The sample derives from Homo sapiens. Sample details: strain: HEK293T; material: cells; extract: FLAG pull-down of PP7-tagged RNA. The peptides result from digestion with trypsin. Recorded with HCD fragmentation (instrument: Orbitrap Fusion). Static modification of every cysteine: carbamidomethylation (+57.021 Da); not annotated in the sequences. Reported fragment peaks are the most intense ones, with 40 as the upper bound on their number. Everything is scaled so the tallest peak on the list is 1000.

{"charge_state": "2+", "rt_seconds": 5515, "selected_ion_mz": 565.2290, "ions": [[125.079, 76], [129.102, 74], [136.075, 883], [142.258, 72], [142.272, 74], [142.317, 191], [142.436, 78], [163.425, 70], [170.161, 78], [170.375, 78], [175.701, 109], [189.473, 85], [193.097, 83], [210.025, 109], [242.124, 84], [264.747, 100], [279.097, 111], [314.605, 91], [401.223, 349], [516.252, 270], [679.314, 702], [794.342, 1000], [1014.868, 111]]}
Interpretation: DGYDYDGYR[+6.0201]
Confidence in the match: 99%
PTMs: a heavy SILAC label on R9 | Monoisotopic mass: 1128.4455 Da | Mass error: -1.9 ppm | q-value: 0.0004 | Protein: Serine/arginine-rich splicing factor 1 (SRSF1, Q07955) | Organism: Homo sapiens | Precursor neutral mass: 1128.443 Da | Order taken from the database: D1-Y3, G7-R9
Ion assignments: 401.223 is y3+, 516.252 is y4+, 679.314 is y5+, 794.342 is y6+, 279.097 is internal YD, 136.075 is immonium Y